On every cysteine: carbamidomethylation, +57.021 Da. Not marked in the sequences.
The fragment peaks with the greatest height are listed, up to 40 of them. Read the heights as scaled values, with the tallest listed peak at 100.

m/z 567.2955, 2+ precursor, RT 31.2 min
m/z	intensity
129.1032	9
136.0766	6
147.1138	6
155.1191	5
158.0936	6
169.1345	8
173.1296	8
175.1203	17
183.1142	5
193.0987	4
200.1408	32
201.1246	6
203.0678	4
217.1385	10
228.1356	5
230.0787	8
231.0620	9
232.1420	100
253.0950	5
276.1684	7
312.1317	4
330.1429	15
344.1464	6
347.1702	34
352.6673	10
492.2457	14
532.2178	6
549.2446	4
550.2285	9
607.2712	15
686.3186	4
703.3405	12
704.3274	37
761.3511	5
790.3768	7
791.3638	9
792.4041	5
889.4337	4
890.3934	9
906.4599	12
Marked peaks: 200.1408 = a2; 906.4599 = y9; 129.1032 = y1-H2O; 147.1138 = y1; 792.4041 = y8; 228.1356 = b2; 889.4337 = y9-NH3
Putative IDs:
- NINGTDTATVK (very likely)
Modified residues: none
Monoisotopic mass: 1132.5724 Da
Precursor mass error: +3.6 ppm
Matched intensity: 15%
Measured neutral mass: 1132.576 Da

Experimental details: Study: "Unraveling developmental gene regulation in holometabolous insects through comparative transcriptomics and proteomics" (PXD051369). Material from Bombyx mori was analysed. Digest: trypsin. Acquisition: HCD on Orbitrap Exploris 480.